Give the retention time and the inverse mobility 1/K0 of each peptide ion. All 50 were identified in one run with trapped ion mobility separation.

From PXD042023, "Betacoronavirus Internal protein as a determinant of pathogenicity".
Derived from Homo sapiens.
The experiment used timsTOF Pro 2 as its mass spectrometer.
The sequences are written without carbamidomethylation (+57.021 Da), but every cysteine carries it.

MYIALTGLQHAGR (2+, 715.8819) RT 34.6 min; 1/K0 = 1.030
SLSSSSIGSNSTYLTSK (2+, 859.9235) RT 28.9 min; 1/K0 = 1.063
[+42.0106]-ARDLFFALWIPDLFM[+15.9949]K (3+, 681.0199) RT 43.1 min; 1/K0 = 1.031
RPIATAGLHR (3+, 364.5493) RT 10.3 min; 1/K0 = 0.717
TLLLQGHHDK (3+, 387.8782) RT 11.2 min; 1/K0 = 0.703
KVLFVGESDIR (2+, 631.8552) RT 28.8 min; 1/K0 = 0.962
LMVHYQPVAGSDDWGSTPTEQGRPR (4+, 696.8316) RT 32.0 min; 1/K0 = 0.929
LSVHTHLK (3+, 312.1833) RT 10.0 min; 1/K0 = 0.665
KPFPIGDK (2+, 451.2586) RT 16.1 min; 1/K0 = 0.788
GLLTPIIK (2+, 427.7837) RT 38.6 min; 1/K0 = 0.791
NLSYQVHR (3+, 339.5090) RT 13.5 min; 1/K0 = 0.683
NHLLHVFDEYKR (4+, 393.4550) RT 25.0 min; 1/K0 = 0.743
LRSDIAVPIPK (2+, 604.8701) RT 30.9 min; 1/K0 = 0.936
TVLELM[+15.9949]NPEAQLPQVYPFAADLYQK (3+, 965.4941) RT 52.3 min; 1/K0 = 1.039
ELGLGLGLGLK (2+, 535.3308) RT 44.9 min; 1/K0 = 0.912
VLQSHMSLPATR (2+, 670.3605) RT 23.0 min; 1/K0 = 0.986
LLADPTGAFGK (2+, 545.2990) RT 34.3 min; 1/K0 = 0.840
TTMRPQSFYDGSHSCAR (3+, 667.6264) RT 18.5 min; 1/K0 = 0.914
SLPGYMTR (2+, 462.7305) RT 22.9 min; 1/K0 = 0.808
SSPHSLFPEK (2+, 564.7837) RT 18.3 min; 1/K0 = 0.869
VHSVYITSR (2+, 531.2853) RT 13.8 min; 1/K0 = 0.866
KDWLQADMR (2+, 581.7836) RT 25.8 min; 1/K0 = 0.896
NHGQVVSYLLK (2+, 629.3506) RT 27.0 min; 1/K0 = 0.954
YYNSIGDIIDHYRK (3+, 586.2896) RT 36.6 min; 1/K0 = 0.851
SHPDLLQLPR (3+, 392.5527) RT 30.7 min; 1/K0 = 0.714
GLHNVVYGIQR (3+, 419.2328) RT 22.8 min; 1/K0 = 0.766
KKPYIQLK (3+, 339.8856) RT 10.8 min; 1/K0 = 0.724
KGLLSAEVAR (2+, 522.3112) RT 19.7 min; 1/K0 = 0.876
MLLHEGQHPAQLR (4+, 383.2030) RT 18.0 min; 1/K0 = 0.779
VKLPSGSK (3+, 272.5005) RT 9.2 min; 1/K0 = 0.681
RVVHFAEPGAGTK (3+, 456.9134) RT 13.8 min; 1/K0 = 0.821
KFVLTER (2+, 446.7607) RT 16.2 min; 1/K0 = 0.806
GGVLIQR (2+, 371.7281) RT 16.4 min; 1/K0 = 0.738
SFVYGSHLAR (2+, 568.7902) RT 20.2 min; 1/K0 = 0.926
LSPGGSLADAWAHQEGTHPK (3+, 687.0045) RT 28.9 min; 1/K0 = 0.949
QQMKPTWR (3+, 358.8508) RT 13.6 min; 1/K0 = 0.726
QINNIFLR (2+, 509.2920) RT 35.0 min; 1/K0 = 0.875
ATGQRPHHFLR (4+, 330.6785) RT 7.9 min; 1/K0 = 0.666
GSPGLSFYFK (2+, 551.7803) RT 39.9 min; 1/K0 = 0.872
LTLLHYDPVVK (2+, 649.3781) RT 36.3 min; 1/K0 = 0.986
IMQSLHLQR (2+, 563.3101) RT 21.1 min; 1/K0 = 0.906
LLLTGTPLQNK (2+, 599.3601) RT 35.5 min; 1/K0 = 0.941
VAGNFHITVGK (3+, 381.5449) RT 23.5 min; 1/K0 = 0.748
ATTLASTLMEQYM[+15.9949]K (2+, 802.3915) RT 38.2 min; 1/K0 = 1.042
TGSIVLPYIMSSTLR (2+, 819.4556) RT 49.1 min; 1/K0 = 1.052
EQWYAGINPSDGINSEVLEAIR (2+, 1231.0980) RT 50.2 min; 1/K0 = 1.348
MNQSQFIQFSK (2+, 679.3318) RT 33.0 min; 1/K0 = 0.953
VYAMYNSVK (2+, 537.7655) RT 22.5 min; 1/K0 = 0.857
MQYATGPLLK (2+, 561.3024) RT 31.1 min; 1/K0 = 0.900
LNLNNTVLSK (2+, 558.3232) RT 29.9 min; 1/K0 = 0.904